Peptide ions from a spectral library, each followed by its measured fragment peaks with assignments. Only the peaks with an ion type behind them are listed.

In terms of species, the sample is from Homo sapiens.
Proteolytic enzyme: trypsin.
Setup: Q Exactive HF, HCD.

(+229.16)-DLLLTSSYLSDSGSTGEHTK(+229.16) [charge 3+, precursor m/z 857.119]
110.072 57 Imm-H
136.076 66 Imm-Y
230.170 100 intact tag
298.690 13 y3-H2O^2+
307.695 7 y3^2+
345.197 26 b1
376.276 40 y1
458.281 36 b2
477.324 52 y2
543.370 7 a3
571.366 73 b3
596.372 8 y3-H2O
614.383 24 y3
684.450 60 b4
767.486 10 b5-H2O
785.497 19 b5
800.447 20 y5
854.520 14 b6-H2O
872.531 10 b6
901.494 9 y6
941.551 38 b7-H2O
959.561 18 b7
1104.615 12 b8-H2O
1132.579 7 y9
1334.637 7 y11
Match probability: 0.99